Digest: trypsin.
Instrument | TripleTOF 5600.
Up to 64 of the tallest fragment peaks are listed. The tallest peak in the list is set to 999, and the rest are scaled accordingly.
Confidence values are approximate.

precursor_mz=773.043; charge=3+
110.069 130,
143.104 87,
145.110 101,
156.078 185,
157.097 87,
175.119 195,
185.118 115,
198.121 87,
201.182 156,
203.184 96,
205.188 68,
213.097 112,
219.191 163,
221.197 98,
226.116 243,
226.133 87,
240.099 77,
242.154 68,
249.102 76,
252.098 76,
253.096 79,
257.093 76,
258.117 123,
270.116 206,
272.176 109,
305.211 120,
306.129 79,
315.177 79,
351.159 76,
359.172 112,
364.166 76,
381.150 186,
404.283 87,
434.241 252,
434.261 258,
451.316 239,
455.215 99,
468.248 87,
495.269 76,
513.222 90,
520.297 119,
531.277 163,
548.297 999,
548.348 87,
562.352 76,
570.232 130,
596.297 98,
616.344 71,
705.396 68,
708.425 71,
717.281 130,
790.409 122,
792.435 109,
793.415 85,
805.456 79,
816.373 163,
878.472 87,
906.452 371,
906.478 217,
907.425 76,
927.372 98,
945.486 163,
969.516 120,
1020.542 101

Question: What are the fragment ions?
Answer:
110.069 imm. H
156.078 y1+
213.097 y2+
270.116 y3+
359.172 internal-NPF
381.150 y4-NH3+
434.261 b1+
468.248 internal-PQIE
520.297 a2+
531.277 b2-NH3+
548.297 b2+
570.232 y6+
717.281 y7+
792.435 b4+
816.373 y8+
878.472 a5+
906.452 b5+

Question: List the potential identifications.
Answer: [iTRAQ8plex]-ENPFNPQIEQVFGDQGGH [0.99]

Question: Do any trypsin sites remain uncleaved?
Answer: No missed sites.

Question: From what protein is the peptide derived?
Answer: Saposin B-type domain-containing protein (GALNT17, A0ABI7WLZ0), residues 589 to 606.